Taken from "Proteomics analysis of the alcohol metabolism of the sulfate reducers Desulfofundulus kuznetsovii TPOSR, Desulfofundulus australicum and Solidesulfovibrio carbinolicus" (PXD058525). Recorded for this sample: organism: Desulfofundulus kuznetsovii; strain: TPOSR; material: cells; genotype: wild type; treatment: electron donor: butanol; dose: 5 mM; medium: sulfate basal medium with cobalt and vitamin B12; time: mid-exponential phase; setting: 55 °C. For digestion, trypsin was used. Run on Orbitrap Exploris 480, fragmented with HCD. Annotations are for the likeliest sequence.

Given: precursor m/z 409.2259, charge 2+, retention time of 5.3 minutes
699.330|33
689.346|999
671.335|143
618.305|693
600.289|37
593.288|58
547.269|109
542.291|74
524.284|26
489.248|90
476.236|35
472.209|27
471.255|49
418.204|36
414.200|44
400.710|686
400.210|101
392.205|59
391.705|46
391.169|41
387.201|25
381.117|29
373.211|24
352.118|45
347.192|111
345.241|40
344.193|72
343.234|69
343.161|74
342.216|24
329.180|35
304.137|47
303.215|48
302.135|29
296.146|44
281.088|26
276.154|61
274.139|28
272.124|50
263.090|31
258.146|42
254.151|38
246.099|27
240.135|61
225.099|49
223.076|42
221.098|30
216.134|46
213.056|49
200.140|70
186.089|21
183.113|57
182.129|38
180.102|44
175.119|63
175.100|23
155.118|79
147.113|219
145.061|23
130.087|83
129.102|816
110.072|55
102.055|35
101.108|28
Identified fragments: 147.113 y1; 276.154 y2; 347.192 y3; 476.236 y4; 547.269 y5; 274.139 y5(2+); 618.305 y6; 689.346 y7; 200.140 b2; 342.216 b4; 471.255 b5; 542.291 b6; 671.335 b7; 129.102 y1-H2O; 130.087 y1-NH3; 258.146 y2-H2O; 329.180 y3-H2O; 600.289 y6-H2O; 182.129 b2-H2O; 183.113 b2-NH3; 254.151 b3-NH3; 524.284 b6-H2O; 101.108 a1; 400.710 precursor-NH3(2+); 272.124 internal AAE; 343.161 internal AAAE; 102.055 imm(E)
Best hit: KAAAEAEK
Conf.: 99%
Formula: C34H60N10O13
Share of listed intensity explained: 74%
From protein: Elongation factor G (SAMN02745219_00901, A0A1M6DGA6)
Observed mass: 816.437 Da
Cleavage: one end was not made by the enzyme
Residues whose order the peaks leave open: none